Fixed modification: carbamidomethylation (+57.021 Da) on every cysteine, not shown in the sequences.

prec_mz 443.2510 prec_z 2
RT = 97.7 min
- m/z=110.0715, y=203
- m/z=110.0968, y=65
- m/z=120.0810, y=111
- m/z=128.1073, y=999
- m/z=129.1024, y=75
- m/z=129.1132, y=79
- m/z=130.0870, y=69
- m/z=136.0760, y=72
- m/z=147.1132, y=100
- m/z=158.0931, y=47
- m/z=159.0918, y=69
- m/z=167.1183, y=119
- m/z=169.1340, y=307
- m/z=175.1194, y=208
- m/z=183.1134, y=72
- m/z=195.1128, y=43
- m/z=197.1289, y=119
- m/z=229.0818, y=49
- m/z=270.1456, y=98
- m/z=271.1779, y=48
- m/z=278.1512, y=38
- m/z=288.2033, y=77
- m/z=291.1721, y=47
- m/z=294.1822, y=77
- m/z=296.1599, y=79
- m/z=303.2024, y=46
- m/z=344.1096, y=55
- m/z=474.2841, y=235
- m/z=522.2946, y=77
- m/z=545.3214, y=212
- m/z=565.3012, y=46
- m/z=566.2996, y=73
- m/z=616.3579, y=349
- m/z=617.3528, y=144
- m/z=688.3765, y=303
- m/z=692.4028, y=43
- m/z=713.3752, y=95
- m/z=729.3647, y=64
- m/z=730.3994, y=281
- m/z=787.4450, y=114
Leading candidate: [Acetyl]-LNAAWLR (0.90)
Mods: acetylation on the N-terminus
Molecular formula: C41H64N12O10
Monoisotopic mass: 884.4868 Da
Cleavages seen: 6 of 6
Protein match: Aminopeptidase (101743240, I3VR81)
Measured neutral mass: 884.487 Da
Stretches of unproven order: none
Marked peaks:
128.1073: a1
129.1132: immonium R
158.0931: y1-NH3
159.0918: immonium W
175.1194: y1
270.1456: b2
271.1779: y2-NH3
288.2033: y2
474.2841: y3
545.3214: y4
616.3579: y5
713.3752: y6-NH3
730.3994: y6

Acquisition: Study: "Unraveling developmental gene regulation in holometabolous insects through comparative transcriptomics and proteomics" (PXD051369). Sample origin: Bombyx mori. Sample details: material: whole animal; time: pupa, day 3 post-pupation; stage: pupa. Cleaved with trypsin. How were the spectra acquired? On Orbitrap Exploris 480, using HCD.